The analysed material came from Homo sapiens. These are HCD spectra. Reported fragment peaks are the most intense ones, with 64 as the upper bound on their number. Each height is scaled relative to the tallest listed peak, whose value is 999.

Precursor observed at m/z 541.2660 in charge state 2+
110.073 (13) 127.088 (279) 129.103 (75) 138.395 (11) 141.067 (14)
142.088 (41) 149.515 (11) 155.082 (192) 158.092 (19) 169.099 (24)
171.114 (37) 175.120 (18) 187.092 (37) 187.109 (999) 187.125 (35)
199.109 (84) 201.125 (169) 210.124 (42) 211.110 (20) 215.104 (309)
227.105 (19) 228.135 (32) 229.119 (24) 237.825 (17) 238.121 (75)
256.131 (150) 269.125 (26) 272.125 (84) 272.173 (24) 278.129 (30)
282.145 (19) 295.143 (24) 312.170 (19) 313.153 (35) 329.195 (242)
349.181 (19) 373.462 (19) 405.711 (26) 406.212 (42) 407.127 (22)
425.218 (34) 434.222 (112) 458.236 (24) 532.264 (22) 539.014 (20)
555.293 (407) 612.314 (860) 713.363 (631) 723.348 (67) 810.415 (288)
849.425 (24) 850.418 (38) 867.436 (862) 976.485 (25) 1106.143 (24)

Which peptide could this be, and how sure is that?
DVGPTGPEGPR, 99%

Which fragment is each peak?
internal GP-CO = 127.09 | internal GP = 155.08 | y1-NH3 = 158.09 | internal PT-CO = 171.11 | y1 = 175.12 | a2 = 187.11 | internal PT = 199.11 | b2 = 215.10 | internal PE = 227.11 | internal GPT-H2O = 238.12 | internal GPT = 256.13 | b3 = 272.13 | y2 = 272.17 | y3-NH3 = 312.17 | internal GPTG = 313.15 | y3 = 329.20 | y8++ = 405.71 | y9-H2O++ = 425.22 | y9++ = 434.22 | y4 = 458.24 | parent-H2O++ = 532.26 | y5 = 555.29 | y6 = 612.31 | y7 = 713.36 | y8 = 810.42 | y9-H2O = 849.43 | y9-NH3 = 850.42 | y9 = 867.44

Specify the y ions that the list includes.
y1, y2, y3, y4, y5, y6, y7, y8 and y9.

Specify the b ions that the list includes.
b2 and b3.

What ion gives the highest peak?
m/z 187.109 is assigned as a2, that is, the first 2 residues (DV), charge 1+, minus CO.

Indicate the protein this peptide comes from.
Complement C1q and tumor necrosis factor-related protein 9A (C1QTNF9, P0C862), residues 129 to 139 (not unique: other genes encoding it, 1).